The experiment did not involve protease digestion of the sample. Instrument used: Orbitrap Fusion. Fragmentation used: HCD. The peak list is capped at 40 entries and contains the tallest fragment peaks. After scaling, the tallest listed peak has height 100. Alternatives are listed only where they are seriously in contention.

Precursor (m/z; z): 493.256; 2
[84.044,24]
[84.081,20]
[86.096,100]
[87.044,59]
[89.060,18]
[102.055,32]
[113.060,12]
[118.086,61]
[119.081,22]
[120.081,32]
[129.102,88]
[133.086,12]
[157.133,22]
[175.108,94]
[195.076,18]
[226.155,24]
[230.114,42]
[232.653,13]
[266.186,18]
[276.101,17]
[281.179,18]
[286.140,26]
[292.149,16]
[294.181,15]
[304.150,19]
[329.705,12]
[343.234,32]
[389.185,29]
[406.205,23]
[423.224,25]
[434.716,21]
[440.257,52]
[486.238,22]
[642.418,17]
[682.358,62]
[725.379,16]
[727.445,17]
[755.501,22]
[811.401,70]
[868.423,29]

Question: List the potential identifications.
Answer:
1. QM[+15.9949]LPPVEGV, very high

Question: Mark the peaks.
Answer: imm. E-H2O (84.04), imm. L/I (86.10), imm. E (102.06), y1+ (118.09), y2+ (175.11), b2+ (276.10), y3-H2O+ (286.14), internal PPV (294.18), y3+ (304.15), b3+ (389.19), internal PPVE (423.22), b4+ (486.24), b6+ (682.36), b7+ (811.40), b8+ (868.42)

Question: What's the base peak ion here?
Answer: m/z 86.096 represents imm. L/I, namely the immonium ion of leucine or isoleucine.

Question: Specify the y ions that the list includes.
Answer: y1, y2 and y3.

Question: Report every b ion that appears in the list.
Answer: b2, b3, b4, b6, b7 and b8.

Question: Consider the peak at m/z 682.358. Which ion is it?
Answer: m/z 682.358 = b6+; the first 6 residues (QMLPPV), charge 1+.